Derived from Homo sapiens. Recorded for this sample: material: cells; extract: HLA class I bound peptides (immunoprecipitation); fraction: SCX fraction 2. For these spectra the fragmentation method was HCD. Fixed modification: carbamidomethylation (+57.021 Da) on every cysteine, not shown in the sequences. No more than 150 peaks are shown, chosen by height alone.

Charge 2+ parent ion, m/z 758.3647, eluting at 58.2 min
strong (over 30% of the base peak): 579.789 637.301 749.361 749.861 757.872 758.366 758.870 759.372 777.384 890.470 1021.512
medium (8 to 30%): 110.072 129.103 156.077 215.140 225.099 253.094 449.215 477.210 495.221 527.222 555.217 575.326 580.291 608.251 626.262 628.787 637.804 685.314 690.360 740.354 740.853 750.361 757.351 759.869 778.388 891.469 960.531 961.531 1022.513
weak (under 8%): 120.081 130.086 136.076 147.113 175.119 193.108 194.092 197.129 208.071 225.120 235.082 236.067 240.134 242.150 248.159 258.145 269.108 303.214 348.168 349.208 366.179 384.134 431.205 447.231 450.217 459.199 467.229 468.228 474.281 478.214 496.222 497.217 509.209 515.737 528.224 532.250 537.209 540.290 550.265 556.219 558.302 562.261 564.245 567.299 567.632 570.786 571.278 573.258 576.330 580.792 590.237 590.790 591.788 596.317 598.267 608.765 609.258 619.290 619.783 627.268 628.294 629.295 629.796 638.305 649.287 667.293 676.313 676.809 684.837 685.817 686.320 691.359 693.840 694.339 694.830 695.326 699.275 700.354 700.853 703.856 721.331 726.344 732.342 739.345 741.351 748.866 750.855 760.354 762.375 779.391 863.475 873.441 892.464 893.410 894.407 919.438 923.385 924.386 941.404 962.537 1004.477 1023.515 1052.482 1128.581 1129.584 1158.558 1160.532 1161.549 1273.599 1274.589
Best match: ELN(deam)HMLSDTGNRK - high
Modified residues: deamidation on N3
Monoisotopic mass: 1514.7147 Da
Precursor error: +0.1 ppm
Matched intensity: 75%
Cleavages seen: 11 of 12
Precursor neutral mass: 1514.715 Da
Order not fixed by the main ion series: G10-N11
Fragment annotation: parent 2+ 758.366 | parent-H2O 2+ 749.361 | y10 2+ 579.789 | parent 2+ isotope 758.870 | parent-H2O 2+ isotope 749.861 | y8 890.470 | y9 1021.512 | y11 2+ 637.301 | y7 777.384 | parent 2+ 2nd isotope 759.372 | y5 575.326 | immonium H 110.072 | y10 2+ isotope 580.291 | b4-H2O 477.210 | parent-H2O 2+ 2nd isotope 750.361 | y1-H2O 129.103 | y9 isotope 1022.513 | y11 2+ isotope 637.804 | int. N(deam)H-CO 225.099 | b4 495.221 | a2 215.140 | y8 isotope 891.469 | b5-H2O 608.251 | y7 isotope 778.388 | y11-NH3 2+ 628.787 | parent 2+ 3rd isotope 759.869 | y6 690.360 | b12 2+ 685.314 | int. N(deam)H 253.094 | b5 626.262 | y10 2+ 2nd isotope 580.792 | y11 2+ 2nd isotope 638.305 | y12 2+ isotope 694.339 | y11-H2O 2+ 628.294 | y5 isotope 576.330 | y12 2+ 693.840 | y11 1273.599 | int. N(deam)HM 384.134 | y9 2nd isotope 1023.515 | a4 467.229 | b4-H2O isotope 478.214 | int. HM 269.108 | b12 2+ isotope 685.817 | y1 147.113 | b5-H2O isotope 609.258 | y4 474.281 | b6-H2O 721.331 | b8-H2O 923.385 | b12-H2O 2+ 676.313 | b6 739.345 | b4 isotope 496.222 | y12-H2O 2+ 684.837 | int. LN(deam)HM 497.217 | y10 1158.558 | b8 941.404 | b12 2+ 2nd isotope 686.320 | y9-NH3 1004.477 | y2 303.214 | b2-H2O 225.120 | y1-NH3 130.086 | y8-NH3 873.441 | y10-H2O 2+ 570.786 | a5 598.267 | int. LN(deam)H 366.179 | y10-NH3 2+ 571.278 | y7-NH3 760.354 | y6 isotope 691.359 | y5-NH3 558.302 | y7 2nd isotope 779.391 | a4 isotope 468.228 | b5 isotope 627.268 | b8-H2O isotope 924.386